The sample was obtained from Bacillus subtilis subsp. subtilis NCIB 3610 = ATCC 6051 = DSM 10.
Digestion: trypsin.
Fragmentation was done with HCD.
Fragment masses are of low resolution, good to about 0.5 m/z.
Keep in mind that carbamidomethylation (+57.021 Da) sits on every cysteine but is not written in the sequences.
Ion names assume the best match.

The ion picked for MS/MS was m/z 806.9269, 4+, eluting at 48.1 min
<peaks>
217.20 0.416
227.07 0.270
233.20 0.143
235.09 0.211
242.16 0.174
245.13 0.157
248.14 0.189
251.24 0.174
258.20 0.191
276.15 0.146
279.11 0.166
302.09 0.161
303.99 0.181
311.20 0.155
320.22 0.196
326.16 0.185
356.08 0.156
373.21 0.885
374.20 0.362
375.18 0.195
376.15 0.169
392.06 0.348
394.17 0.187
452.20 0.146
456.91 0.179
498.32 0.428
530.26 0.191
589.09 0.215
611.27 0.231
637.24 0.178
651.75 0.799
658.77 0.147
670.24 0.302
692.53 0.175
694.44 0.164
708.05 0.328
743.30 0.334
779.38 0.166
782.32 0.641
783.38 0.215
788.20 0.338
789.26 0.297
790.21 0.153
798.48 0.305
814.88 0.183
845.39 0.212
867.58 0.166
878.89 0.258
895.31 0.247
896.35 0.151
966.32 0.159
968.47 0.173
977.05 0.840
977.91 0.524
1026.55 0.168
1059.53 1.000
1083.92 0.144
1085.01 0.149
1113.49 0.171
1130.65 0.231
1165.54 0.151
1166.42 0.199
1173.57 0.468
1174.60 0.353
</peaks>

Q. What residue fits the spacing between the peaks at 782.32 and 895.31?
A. The gap equals 112.99 and corresponds to leucine or isoleucine (L/I), which has a residue mass of 113.08.

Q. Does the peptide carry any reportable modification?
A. No reportable modification.

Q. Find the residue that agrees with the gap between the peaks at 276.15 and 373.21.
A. The match is proline (P): gap 97.06, residue mass 97.05.

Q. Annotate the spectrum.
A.
ion	m/z
y2 +TR	276.15
y3 +P	373.21
y5^2 +YD	326.16
y6 +H	788.20
y7^2 +D	452.20
y15^2	878.89
y17^2 +PV	977.05
y17^3	651.75
y18^2 +V	1026.55
y19^2 +D	1083.92
y20^2 +Y	1165.54
b4	498.32
b5 +I	611.27
b7 +NG	782.32
b7^2	392.06
b8 +L	895.31
b10 +YD	1173.57
y3-NH3	356.08
a2	242.16
b7 13C	783.38
b8 13C	896.35
b10 13C	1174.60

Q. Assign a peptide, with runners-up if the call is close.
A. RILDINGLYDVPVEPVRGTLTDHYDPTR
Confidence: 0.99
Next best: nothing close